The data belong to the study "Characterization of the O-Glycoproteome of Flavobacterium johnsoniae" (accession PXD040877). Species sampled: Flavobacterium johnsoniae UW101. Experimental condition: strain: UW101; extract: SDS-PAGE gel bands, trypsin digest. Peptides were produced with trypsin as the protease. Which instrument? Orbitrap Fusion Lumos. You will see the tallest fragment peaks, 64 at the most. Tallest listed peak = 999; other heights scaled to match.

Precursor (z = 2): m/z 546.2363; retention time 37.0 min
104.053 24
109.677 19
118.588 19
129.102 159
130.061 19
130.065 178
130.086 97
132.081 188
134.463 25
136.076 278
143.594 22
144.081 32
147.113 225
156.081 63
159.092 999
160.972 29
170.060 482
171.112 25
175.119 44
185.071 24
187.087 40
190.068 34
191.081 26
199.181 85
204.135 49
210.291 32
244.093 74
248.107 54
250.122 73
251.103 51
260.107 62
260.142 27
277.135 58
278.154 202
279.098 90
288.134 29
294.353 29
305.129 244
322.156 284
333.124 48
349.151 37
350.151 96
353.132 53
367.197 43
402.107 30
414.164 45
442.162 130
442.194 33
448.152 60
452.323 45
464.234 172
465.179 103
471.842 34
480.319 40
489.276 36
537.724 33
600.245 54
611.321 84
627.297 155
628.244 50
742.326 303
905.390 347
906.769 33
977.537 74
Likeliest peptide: WYDYWMK [very strong]
PTMs: none | Calculated mass: 1090.4582 Da | Precursor mass error: -0.2 ppm | Intensity explained: 58% | Cleavages seen: 6 of 6 | Protein match: Valine--tRNA ligase (valS, A5FHM0) | Protein positions: 16-22 | Observed mass: 1090.458 Da | Residues the ladder does not order: none
Assignments: {"159.092": "imm W", "905.390": "y6", "742.326": "y5", "322.156": "a2", "136.076": "imm Y", "147.113": "y1", "278.154": "y2", "464.234": "y3", "129.102": "y1-H2O", "627.297": "y4", "442.162": "internal YDY", "465.179": "b3", "130.086": "y1-NH3", "350.151": "b2", "279.098": "internal YD", "600.245": "a4", "251.103": "internal YD-CO", "628.244": "b4", "537.724": "parent-NH3^2", "260.142": "y2-H2O", "104.053": "imm M"}